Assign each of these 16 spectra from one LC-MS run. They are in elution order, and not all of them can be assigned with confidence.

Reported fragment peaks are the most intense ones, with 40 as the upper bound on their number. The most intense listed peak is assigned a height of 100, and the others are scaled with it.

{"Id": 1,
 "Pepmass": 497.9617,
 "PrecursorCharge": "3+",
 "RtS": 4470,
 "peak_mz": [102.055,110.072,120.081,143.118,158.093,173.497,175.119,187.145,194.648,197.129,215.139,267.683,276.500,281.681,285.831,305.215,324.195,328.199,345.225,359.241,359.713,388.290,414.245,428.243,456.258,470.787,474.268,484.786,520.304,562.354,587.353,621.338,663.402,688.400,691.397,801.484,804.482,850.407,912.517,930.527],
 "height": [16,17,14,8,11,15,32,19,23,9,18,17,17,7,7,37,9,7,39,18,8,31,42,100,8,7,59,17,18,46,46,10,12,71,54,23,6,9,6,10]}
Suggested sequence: K[+304.2071]EELTLEGIR
Confidence in the match: 0.95
Not ruled out: [+304.2071]-KEELTLEGIR [0.05]
Matched intensity: 58%
Residues whose order the peaks leave open: K1-E2, G8-I9
Annotation, taking the likeliest candidate:
175.12: y1
345.23: y3
474.27: y4
587.35: y5
688.40: y6
801.48: y7
930.53: y8
562.35: b2
281.68: b2(2+)
691.40: b3
804.48: b4
158.09: y1-NH3
328.20: y3-NH3
456.26: y4-H2O
912.52: y8-H2O
663.40: a3
187.15: internal-LT-CO
197.13: internal-LT-H2O
215.14: internal-LT
102.06: Imm-E
305.22: whole tag

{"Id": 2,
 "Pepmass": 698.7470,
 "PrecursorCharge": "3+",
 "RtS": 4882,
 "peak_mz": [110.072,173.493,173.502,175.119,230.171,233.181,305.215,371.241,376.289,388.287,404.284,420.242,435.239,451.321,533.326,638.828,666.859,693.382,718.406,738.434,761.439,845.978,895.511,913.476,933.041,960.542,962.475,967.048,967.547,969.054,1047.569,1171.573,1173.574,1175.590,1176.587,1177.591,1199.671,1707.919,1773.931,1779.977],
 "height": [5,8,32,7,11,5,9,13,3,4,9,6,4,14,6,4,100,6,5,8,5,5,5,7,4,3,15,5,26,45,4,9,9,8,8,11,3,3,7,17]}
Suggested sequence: [+304.2071]-VQ[+0.9840]VEYK[+304.2071]GETK[+304.2071]
Confidence in the match: 0.80
Annotation:
451.32: y1
738.43: y4
845.98: y9(2+)
404.28: b1
533.33: b2
761.44: b4
376.29: a1
305.22: whole tag

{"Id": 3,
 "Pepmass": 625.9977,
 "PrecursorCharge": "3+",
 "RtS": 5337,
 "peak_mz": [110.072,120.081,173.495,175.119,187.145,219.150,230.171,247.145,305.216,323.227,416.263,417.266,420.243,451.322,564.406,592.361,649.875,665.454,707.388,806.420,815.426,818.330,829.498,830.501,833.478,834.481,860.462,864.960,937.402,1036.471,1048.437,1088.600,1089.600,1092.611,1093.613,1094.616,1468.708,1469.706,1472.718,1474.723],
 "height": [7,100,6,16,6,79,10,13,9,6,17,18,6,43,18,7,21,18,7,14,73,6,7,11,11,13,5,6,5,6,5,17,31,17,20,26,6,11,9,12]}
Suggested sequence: FVSEDDRNTFTLK[+304.2071]
Confidence in the match: 0.99
Matched intensity: 57%
Residues whose order the peaks leave open: S3-E4, R7-F10
Annotation:
451.32: y1
564.41: y2
665.45: y3
592.36: y7(2+)
649.88: y8(2+)
707.39: y9(2+)
815.43: y11(2+)
864.96: y12(2+)
247.15: b2
806.42: y11-H2O(2+)
219.15: a2
120.08: Imm-F
305.22: whole tag

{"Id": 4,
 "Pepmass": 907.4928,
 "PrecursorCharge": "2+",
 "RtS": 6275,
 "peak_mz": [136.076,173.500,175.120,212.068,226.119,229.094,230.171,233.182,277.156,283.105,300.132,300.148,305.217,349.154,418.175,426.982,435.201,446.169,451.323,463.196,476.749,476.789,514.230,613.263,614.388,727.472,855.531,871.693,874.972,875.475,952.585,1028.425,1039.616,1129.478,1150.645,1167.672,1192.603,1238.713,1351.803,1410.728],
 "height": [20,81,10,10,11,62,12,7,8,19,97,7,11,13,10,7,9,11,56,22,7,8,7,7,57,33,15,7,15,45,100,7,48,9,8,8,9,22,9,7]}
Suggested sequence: NNAYLAQSPQLYK[+304.2071]
Confidence in the match: 0.99
Matched intensity: 71%
Residues whose order the peaks leave open: none
Annotation:
451.32: y1
614.39: y2
727.47: y3
855.53: y4
952.59: y5
1039.62: y6
1167.67: y7
1238.71: y8
1351.80: y9
229.09: b2
300.13: b3
463.20: b4
1150.65: y7-NH3
212.07: b2-NH3
283.11: b3-NH3
446.17: b4-NH3
435.20: a4
226.12: internal-PQ
277.16: internal-YL
349.15: internal-NAY
136.08: Imm-Y
305.22: whole tag

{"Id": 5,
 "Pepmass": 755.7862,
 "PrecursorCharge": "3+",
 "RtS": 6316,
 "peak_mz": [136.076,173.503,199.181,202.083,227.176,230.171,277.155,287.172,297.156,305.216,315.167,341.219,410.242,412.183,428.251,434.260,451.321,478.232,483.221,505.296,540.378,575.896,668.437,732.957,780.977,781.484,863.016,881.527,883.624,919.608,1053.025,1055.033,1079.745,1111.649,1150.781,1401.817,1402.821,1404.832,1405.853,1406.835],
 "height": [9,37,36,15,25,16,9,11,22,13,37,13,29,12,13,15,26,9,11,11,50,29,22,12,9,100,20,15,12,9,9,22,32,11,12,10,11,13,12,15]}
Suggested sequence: LINSLYPEGQAPVK[+304.2071]K[+304.2071]
Confidence in the match: 0.99
Matched intensity: 71%
Residues whose order the peaks leave open: G9-Q10, P12-V13
Annotation:
451.32: y1
883.62: y2
1079.75: y4
540.38: y4(2+)
1150.78: y5
575.90: y5(2+)
668.44: y7(2+)
732.96: y8(2+)
781.48: y9(2+)
863.02: y10(2+)
227.18: b2
341.22: b3
428.25: b4
410.24: b4-H2O
199.18: a2
202.08: internal-NS
277.16: internal-LY
297.16: internal-QAP
315.17: internal-INS
412.18: internal-PEGQ
478.23: internal-NSLY
483.22: internal-PEGQA
136.08: Imm-Y
305.22: whole tag

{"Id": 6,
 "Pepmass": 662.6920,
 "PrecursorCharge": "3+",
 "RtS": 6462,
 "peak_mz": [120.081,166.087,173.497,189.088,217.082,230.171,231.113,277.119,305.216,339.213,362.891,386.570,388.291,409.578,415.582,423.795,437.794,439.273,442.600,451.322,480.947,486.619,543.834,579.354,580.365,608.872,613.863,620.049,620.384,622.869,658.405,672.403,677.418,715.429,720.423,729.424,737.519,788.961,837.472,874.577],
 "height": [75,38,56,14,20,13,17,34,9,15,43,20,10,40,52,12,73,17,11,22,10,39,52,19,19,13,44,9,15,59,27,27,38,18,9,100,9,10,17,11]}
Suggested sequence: [+304.2071]-K[+304.2071]HPDASVNFSEF
Confidence in the match: 0.99
Matched intensity: 54%
Termini: one end was not made by the enzyme
Residues whose order the peaks leave open: P3-D4, F9-E11
Annotation:
166.09: y1
737.52: b1
874.58: b2
437.79: b2(2+)
543.83: b4(2+)
579.35: b5(2+)
622.87: b6(2+)
672.40: b7(2+)
729.42: b8(2+)
277.12: y2-H2O
613.86: b6-H2O(2+)
720.42: b8-H2O(2+)
837.47: b10-H2O(2+)
189.09: internal-SE-CO
217.08: internal-SE
120.08: Imm-F
305.22: whole tag

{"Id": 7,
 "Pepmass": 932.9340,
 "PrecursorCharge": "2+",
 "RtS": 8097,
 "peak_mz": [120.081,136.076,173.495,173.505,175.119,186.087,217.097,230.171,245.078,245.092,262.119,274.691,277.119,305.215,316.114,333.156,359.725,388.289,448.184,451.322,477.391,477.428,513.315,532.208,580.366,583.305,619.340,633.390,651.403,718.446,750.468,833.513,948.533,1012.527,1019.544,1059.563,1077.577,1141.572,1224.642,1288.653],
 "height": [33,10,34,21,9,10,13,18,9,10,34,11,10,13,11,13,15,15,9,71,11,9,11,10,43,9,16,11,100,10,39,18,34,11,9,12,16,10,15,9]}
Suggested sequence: FNADEFEDM[+15.9949]VAEK[+304.2071]
Confidence in the match: 0.99
Matched intensity: 68%
Residues whose order the peaks leave open: F1-N2, D8-M9
Annotation:
451.32: y1
580.37: y2
651.40: y3
750.47: y4
1012.53: y6
1141.57: y7
1288.65: y8
262.12: b2
333.16: b3
448.18: b4
633.39: y3-H2O
833.51: y5-CH4SO
948.53: y6-CH4SO
1077.58: y7-CH4SO
1224.64: y8-CH4SO
245.09: b2-NH3
186.09: internal-NA
245.08: internal-DE
277.12: internal-EF
316.11: internal-ADE
120.08: Imm-F
305.22: whole tag

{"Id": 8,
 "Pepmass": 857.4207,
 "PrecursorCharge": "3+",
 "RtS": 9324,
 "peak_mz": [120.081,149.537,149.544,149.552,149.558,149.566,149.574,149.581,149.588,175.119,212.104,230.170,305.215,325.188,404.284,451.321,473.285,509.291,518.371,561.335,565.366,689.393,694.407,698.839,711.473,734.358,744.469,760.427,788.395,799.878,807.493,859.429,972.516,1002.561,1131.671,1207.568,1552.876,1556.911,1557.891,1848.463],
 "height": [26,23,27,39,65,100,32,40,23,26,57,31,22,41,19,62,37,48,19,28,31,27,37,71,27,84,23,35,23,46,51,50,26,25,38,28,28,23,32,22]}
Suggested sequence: [+304.2071]-ADRDESSPYAAMLAAQ[+0.9840]DVAQR
Confidence in the match: 0.85
Matched intensity: 26%
Residues whose order the peaks leave open: A1-A10, A15-D17, V18-Q20
Annotation:
175.12: y1
473.29: y4
788.40: y7
859.43: y8
972.52: y9
698.84: b10(2+)
734.36: b11(2+)
799.88: b12(2+)
305.22: whole tag

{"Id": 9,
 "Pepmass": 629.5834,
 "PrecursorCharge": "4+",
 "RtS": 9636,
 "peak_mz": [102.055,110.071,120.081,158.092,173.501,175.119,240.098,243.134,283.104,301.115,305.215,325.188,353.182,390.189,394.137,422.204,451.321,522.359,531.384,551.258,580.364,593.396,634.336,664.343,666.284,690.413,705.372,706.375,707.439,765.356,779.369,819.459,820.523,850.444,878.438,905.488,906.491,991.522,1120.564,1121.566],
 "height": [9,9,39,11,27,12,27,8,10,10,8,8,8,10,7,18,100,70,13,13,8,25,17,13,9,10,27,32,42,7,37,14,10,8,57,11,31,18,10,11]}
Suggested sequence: LGEHNIDVLEGNEQFINAAK[+304.2071]
Confidence in the match: 0.99
Matched intensity: 65%
Residues whose order the peaks leave open: L1-N5, G11-F15
Annotation:
451.32: y1
522.36: y2
593.40: y3
707.44: y4
820.52: y5
551.26: b5
664.34: b6
779.37: b7
390.19: b7(2+)
878.44: b8
991.52: b9
1120.56: b10
690.41: y4-NH3
850.44: a8
243.13: internal-LE
283.10: internal-EGN-H2O
301.12: internal-EGN
102.06: Imm-E
110.07: Imm-H
120.08: Imm-F
305.22: whole tag
1121.57: b10 iso1

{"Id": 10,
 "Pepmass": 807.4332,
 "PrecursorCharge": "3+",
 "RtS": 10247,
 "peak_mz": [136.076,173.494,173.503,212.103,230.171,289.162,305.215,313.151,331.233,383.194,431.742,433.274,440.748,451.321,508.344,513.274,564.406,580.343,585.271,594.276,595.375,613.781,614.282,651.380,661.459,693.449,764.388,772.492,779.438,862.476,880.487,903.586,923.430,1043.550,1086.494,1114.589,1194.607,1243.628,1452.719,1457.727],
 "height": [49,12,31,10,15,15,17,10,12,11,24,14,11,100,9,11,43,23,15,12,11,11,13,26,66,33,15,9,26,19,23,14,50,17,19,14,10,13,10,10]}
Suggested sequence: [+304.2071]-TEGSEDYTGATVIEPLK[+304.2071] selected as M+2
Confidence in the match: 0.90
Matched intensity: 44%
Residues whose order the peaks leave open: T1-D6, T8-V12, I13-E14
Annotation:
451.32: y1
564.41: y2
661.46: y3
331.23: y3(2+)
903.59: y5
923.43: b6
1086.49: b7
772.49: y4-H2O
136.08: Imm-Y
305.22: whole tag

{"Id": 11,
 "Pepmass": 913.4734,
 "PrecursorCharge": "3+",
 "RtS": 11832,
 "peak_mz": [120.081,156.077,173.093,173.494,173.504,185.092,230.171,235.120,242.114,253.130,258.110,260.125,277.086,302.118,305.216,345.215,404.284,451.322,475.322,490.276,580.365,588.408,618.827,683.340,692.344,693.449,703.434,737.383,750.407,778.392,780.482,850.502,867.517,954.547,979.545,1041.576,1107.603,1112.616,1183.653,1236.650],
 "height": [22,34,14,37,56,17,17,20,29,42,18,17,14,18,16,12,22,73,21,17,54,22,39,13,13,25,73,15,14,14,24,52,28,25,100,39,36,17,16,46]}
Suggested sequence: [+304.2071]-VALDFEQEM[+15.9949]ATAASSSSLEK[+304.2071]
Confidence in the match: 0.99
Matched intensity: 64%
Termini: one end was not made by the enzyme
Residues whose order the peaks leave open: M9-T11
Annotation:
451.32: y1
580.37: y2
693.45: y3
780.48: y4
867.52: y5
954.55: y6
1041.58: y7
1112.62: y8
1183.65: y9
404.28: b1
475.32: b2
588.41: b3
703.43: b4
850.50: b5
979.55: b6
1107.60: b7
1236.65: b8
173.09: internal-AT
258.11: internal-EQ
277.09: internal-EM[+15.9949]
120.08: Imm-F
305.22: whole tag

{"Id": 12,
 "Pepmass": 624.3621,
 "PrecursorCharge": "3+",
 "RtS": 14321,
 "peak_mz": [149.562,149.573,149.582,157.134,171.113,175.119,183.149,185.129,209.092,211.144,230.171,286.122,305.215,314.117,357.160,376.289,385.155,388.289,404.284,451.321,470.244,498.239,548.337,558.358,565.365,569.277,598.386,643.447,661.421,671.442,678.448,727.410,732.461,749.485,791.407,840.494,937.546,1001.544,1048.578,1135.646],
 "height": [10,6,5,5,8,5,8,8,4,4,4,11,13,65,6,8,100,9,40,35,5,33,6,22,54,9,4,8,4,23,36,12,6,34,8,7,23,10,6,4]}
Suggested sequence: [+304.2071]-VPGLPTPIENM[+15.9949]ILR selected as M+1
Confidence in the match: 0.70
Annotation:
175.12: y1
791.41: y6
1001.54: y8
404.28: b1
558.36: b3
671.44: b4
727.41: y6-CH4SO
840.49: y7-CH4SO
937.55: y8-CH4SO
1135.65: y10-CH4SO
376.29: a1
643.45: a4
305.22: whole tag

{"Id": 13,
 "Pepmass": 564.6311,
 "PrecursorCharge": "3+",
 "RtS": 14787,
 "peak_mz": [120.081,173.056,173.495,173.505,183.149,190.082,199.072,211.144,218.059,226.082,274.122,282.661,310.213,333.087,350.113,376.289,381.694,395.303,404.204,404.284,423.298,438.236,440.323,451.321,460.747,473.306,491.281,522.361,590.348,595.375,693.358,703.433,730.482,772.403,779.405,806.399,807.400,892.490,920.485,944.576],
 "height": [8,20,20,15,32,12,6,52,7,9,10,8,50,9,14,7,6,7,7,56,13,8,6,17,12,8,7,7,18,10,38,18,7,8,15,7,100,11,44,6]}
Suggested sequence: [+304.2071]-VC[+57.0215]ENIPIVLC[+57.0215]GN
Confidence in the match: 0.99
Matched intensity: 70%
Termini: one end was not made by the enzyme
Residues whose order the peaks leave open: C2-E3, P6-L9, G11-N12
Annotation:
190.08: y2
350.11: y3
772.40: y7
404.28: b1
693.36: b3
807.40: b4
920.49: b5
173.06: y2-NH3
333.09: y3-NH3
376.29: a1
779.41: a4
892.49: a5
183.15: internal-IP-CO
211.14: internal-IP
218.06: internal-C[+57.0215]G
274.12: internal-LC[+57.0215]
310.21: internal-PIV
423.30: internal-IPIV

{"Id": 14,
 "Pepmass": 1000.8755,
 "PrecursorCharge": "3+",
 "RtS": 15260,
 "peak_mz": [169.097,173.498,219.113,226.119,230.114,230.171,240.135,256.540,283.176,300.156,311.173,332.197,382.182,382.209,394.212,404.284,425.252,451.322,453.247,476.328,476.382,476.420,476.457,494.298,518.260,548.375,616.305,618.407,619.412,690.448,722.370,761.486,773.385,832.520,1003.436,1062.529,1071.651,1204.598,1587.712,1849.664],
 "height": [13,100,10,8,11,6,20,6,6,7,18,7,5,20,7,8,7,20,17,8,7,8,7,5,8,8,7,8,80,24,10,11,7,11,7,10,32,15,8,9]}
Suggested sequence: AFLADPSAFAAAAPAAAATTAAPAAAAAPAK[+304.2071]
Confidence in the match: 0.90
Matched intensity: 56%
Residues whose order the peaks leave open: A1-F2, A4-D5, P6-A8, F9-A11, P14-A22, P23-A25, P29-A30
Annotation:
451.32: y1
619.41: y3
690.45: y4
761.49: y5
832.52: y6
1071.65: y9
219.11: b2
332.20: b3
518.26: b5
773.39: b8
1062.53: b11
1204.60: b13
169.10: internal-AP
240.14: internal-AAP
300.16: internal-LAD
311.17: internal-AAAP
382.21: internal-PAAAA
453.25: internal-PAAAAA

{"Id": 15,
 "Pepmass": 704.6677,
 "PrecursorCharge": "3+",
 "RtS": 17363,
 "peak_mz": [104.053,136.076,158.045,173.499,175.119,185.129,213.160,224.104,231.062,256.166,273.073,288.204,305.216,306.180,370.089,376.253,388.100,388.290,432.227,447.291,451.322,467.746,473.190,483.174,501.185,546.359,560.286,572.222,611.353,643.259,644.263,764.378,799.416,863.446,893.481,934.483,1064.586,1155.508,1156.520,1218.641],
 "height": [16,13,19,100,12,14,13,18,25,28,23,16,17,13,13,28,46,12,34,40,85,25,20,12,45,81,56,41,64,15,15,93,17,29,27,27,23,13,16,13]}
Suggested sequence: [+304.2071]-AEGSDVANAVLDGADC[+57.0215]IM
Confidence in the match: 0.90
Matched intensity: 18%
Termini: one end was not made by the enzyme
Residues whose order the peaks leave open: E2-D5, N8-V10, L11-M18
Annotation:
376.25: b1
764.38: b5
863.45: b6
934.48: b7
1218.64: b10
104.05: Imm-M
305.22: whole tag

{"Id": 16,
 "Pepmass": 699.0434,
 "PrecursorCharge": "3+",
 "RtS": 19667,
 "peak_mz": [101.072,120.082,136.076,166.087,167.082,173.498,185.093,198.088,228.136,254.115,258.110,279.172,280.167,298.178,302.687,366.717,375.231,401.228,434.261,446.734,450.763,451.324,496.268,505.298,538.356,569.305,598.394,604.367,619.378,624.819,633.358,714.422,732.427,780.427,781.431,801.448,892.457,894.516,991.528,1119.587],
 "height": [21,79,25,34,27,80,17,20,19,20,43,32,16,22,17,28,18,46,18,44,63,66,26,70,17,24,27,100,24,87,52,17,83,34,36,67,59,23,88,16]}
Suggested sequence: [+304.2071]-EAVQC[+57.0215]VQELASPSLLF
Confidence in the match: 0.99
Matched intensity: 41%
Termini: one end was not made by the enzyme
Residues whose order the peaks leave open: E8-L14
Annotation:
166.09: y1
279.17: y2
434.26: b1
505.30: b2
604.37: b3
732.43: b4
892.46: b5
991.53: b6
1119.59: b7
714.42: b4-H2O
280.17: internal-PSL-H2O
298.18: internal-PSL
101.07: Imm-Q
120.08: Imm-F

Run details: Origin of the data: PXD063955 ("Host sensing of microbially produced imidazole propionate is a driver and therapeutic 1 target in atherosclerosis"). Species sampled: Mus musculus. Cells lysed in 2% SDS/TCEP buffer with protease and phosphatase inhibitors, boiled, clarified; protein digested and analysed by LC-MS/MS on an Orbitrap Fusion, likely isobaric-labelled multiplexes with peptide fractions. The proteins underwent trypsin digestion. MS/MS on Orbitrap Fusion, fragmentation by HCD.